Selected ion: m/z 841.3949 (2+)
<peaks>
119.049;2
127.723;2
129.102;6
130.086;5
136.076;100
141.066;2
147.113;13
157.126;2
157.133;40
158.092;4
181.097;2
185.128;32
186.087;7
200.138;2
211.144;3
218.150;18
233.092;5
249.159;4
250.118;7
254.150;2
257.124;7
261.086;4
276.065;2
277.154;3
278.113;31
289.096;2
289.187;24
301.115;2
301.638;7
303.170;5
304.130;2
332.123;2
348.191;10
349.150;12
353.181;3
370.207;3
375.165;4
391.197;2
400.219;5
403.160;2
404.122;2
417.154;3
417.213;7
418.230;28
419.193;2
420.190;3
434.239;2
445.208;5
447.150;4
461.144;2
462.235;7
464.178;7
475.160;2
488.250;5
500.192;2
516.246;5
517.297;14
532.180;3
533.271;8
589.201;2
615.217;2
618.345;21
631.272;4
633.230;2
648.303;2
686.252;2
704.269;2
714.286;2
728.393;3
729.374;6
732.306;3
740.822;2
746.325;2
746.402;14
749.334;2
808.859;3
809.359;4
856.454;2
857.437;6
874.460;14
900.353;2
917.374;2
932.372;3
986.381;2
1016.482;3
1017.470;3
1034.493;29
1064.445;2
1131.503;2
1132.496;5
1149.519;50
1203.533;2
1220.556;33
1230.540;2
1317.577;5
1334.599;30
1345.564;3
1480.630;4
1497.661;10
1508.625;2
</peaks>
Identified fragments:
m/z 147.11: y(1) +K
m/z 218.15: y(2) +A
m/z 289.19: y(3) +A
m/z 418.23: y(4) +E
m/z 517.30: y(5) +V
m/z 618.35: y(6) +T
m/z 746.40: y(7) +Q
m/z 874.46: y(8) +Q
m/z 1034.49: y(9) +C[+57.0215]
m/z 1149.52: y(10) +D
m/z 1220.56: y(11) +A
m/z 1334.60: y(12) +N
m/z 1497.66: y(13) +Y
m/z 749.33: y(13)²⁺
m/z 185.13: b(2) +AL
m/z 348.19: b(3) +Y
m/z 462.24: b(4) +N
m/z 533.27: b(5) +A
m/z 648.30: b(6) +D
m/z 1064.45: b(9) +C[+57.0215]QQ
m/z 129.10: y(1)-H2O
m/z 130.09: y(1)-NH3
m/z 200.14: y(2)-H2O
m/z 400.22: y(4)-H2O
m/z 728.39: y(7)-H2O
m/z 729.37: y(7)-NH3
m/z 856.45: y(8)-H2O
m/z 857.44: y(8)-NH3
m/z 1016.48: y(9)-H2O
m/z 1017.47: y(9)-NH3
m/z 1131.50: y(10)-H2O
m/z 1132.50: y(10)-NH3
m/z 1203.53: y(11)-NH3
m/z 1317.58: y(12)-NH3
m/z 1480.63: y(13)-NH3
m/z 740.82: y(13)-NH3²⁺
m/z 445.21: b(4)-NH3
m/z 516.25: b(5)-NH3
m/z 631.27: b(6)-NH3
m/z 157.13: a(2)
m/z 434.24: a(4)
m/z 158.09: internal NA-CO
m/z 186.09: internal NA
m/z 249.16: internal LY-CO
m/z 250.12: internal YN-CO
m/z 257.12: internal QQ
m/z 276.07: internal DC[+57.0215]
m/z 277.15: internal LY
m/z 278.11: internal YN
m/z 289.10: internal C[+57.0215]Q
m/z 301.12: internal NAD
m/z 349.15: internal YNA
m/z 391.20: internal LYN
m/z 404.12: internal DC[+57.0215]Q
m/z 417.15: internal C[+57.0215]QQ
m/z 461.14: internal NADC[+57.0215]
m/z 464.18: internal YNAD
m/z 475.16: internal ADC[+57.0215]Q
m/z 532.18: internal DC[+57.0215]QQ
m/z 136.08: immonium Y
Possible identities:
1) ALYNADC[+57.0215]QQTVEAAK (prob. 99%)
PTMs: carbamidomethylation on C7
Chemical formula: C70H112N20O26S
Calculated mass: 1680.7777 Da
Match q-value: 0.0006
Order not fixed by the main ion series: A1-L2

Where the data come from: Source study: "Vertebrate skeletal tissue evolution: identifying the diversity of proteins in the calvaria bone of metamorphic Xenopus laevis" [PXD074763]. The sample analysed here came from Xenopus laevis. The proteins had been digested by trypsin. The spectra come from Q Exactive HF-X, and fragmentation was by HCD.